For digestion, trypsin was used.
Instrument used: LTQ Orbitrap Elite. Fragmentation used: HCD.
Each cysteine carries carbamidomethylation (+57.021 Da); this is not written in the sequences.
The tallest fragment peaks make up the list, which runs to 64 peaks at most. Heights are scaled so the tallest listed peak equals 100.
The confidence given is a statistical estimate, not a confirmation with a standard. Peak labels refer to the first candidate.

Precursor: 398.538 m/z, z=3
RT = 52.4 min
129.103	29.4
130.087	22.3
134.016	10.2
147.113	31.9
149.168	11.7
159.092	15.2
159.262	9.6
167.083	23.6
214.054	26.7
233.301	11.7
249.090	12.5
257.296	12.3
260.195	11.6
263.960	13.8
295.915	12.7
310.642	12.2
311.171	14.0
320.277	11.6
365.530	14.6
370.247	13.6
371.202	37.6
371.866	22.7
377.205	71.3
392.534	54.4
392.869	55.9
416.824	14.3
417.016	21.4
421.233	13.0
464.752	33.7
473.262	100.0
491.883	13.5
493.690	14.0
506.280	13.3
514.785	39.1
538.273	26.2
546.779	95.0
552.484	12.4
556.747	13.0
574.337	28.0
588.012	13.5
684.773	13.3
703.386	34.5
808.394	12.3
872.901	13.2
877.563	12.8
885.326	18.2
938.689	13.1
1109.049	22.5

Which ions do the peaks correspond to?
ion	m/z
y1 +K	147.11
y2 +L	260.20
y4 +WQ	574.34
y5 +E	703.39
y7++ +NK	473.26
y8++ +M[+15.9949]	546.78
b2 +TM[+15.9949]	249.09
b5++ +NKE	310.64
y1-H2O	129.10
y1-NH3	130.09
y3-H2O	370.25
y7-NH3++	464.75
y8-CH4SO++	514.79
y8-NH3++	538.27
p-CH4SO+++	377.21
p-H2O+++	392.53
p-NH3+++	392.87
W immonium	159.09

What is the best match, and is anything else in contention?
TM[+15.9949]NKEWQLK (very high)

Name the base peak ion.
The ion y7++ accounts for m/z 473.262: the last 7 residues (NKEWQLK), charge 2+.

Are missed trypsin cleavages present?
Total missed: 1 (after K4).

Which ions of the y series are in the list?
y1, y2, y4, y5, y7 and y8.

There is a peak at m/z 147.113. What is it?
The ion observed at m/z 147.113 is y1. It represents the last residue (K), charge 1+.